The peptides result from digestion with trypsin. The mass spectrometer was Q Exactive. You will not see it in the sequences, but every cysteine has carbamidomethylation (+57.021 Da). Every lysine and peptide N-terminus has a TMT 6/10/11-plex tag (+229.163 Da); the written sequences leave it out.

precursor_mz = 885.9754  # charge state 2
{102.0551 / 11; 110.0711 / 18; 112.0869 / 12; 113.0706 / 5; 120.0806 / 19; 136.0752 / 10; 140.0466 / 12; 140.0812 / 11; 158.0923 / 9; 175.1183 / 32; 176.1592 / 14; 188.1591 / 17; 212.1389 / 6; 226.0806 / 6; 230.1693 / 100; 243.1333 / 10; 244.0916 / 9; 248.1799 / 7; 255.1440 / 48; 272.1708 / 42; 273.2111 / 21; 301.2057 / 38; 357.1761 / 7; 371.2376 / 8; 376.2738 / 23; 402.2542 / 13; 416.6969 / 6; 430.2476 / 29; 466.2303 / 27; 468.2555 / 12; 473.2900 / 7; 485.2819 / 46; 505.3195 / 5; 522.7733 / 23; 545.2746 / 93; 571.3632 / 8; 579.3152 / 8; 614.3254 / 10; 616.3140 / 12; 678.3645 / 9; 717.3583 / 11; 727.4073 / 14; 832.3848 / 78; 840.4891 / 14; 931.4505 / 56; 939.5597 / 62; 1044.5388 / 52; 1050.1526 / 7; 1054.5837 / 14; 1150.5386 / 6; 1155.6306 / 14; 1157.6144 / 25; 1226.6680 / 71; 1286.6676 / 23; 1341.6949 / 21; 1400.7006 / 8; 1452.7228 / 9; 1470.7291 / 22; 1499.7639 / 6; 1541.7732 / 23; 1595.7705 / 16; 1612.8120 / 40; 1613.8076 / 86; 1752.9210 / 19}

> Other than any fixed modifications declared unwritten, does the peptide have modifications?
None.

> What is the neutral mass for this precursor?
1769.936 Da, from (m/z − 1.00728) × 2.

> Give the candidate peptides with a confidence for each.
AEDATDVILENVPR
Confidence: 0.99

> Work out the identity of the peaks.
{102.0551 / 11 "imm. E"; 110.0711 / 18 "?"; 112.0869 / 12 "imm. R-NH3"; 113.0706 / 5 "?"; 120.0806 / 19 "?"; 136.0752 / 10 "?"; 140.0466 / 12 "?"; 140.0812 / 11 "?"; 158.0923 / 9 "y1-NH3"; 175.1183 / 32 "y1"; 176.1592 / 14 "?"; 188.1591 / 17 "?"; 212.1389 / 6 "?"; 226.0806 / 6 "internal-EN-H2O"; 230.1693 / 100 "tag ion"; 243.1333 / 10 "internal-LE"; 244.0916 / 9 "internal-EN"; 248.1799 / 7 "?"; 255.1440 / 48 "y2-NH3"; 272.1708 / 42 "y2"; 273.2111 / 21 "a1"; 301.2057 / 38 "b1"; 357.1761 / 7 "internal-LEN"; 371.2376 / 8 "y3"; 376.2738 / 23 "?"; 402.2542 / 13 "a2"; 416.6969 / 6 "?"; 430.2476 / 29 "b2"; 466.2303 / 27 "?"; 468.2555 / 12 "y4-NH3"; 473.2900 / 7 "?"; 485.2819 / 46 "y4"; 505.3195 / 5 "?"; 522.7733 / 23 "?"; 545.2746 / 93 "b3"; 571.3632 / 8 "?"; 579.3152 / 8 "?"; 614.3254 / 10 "y5"; 616.3140 / 12 "b4"; 678.3645 / 9 "?"; 717.3583 / 11 "b5"; 727.4073 / 14 "y6"; 832.3848 / 78 "b6"; 840.4891 / 14 "y7"; 931.4505 / 56 "b7"; 939.5597 / 62 "y8"; 1044.5388 / 52 "b8"; 1050.1526 / 7 "?"; 1054.5837 / 14 "y9"; 1150.5386 / 6 "?"; 1155.6306 / 14 "y10"; 1157.6144 / 25 "b9"; 1226.6680 / 71 "y11"; 1286.6676 / 23 "b10"; 1341.6949 / 21 "y12"; 1400.7006 / 8 "b11"; 1452.7228 / 9 "y13-H2O"; 1470.7291 / 22 "y13"; 1499.7639 / 6 "b12"; 1541.7732 / 23 "?"; 1595.7705 / 16 "?"; 1612.8120 / 40 "?"; 1613.8076 / 86 "?"; 1752.9210 / 19 "?"}

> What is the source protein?
Maestro heat-like repeat-containing protein family member 1 (NEMVEDRAFT_v1g89449, A7RPZ1), residues 1073 to 1086.